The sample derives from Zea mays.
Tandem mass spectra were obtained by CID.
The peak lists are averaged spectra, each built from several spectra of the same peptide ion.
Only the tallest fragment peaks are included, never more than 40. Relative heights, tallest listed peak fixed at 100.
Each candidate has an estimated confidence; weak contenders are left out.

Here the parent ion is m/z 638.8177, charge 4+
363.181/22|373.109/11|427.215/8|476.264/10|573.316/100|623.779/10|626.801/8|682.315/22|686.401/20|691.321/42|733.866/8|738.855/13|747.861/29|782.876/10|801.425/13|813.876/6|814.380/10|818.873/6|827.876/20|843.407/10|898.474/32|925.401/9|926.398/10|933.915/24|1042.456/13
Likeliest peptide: EALYQHYHPIEIC(cam)PDIPLSEK
Estimated confidence: 99%
Chemical formula: C116H174N28O35S
Monoisotopic mass: 2551.2417 Da
Bond coverage: 10 of 20
Marked peaks: 363.181 is y3; 373.109 is C(cam)PD internal; 427.215 is PLSE internal; 476.264 is y4; 573.316 is y5; 626.801 is b10^2; 682.315 is b11-H2O^2; 686.401 is y6; 691.321 is b11^2; 738.855 is b12-H2O^2; 747.861 is b12^2; 801.425 is y7; 818.873 is b13-H2O^2; 827.876 is b13^2; 898.474 is y8; 925.401 is b15-NH3^2; 933.915 is b15^2; 1042.456 is b8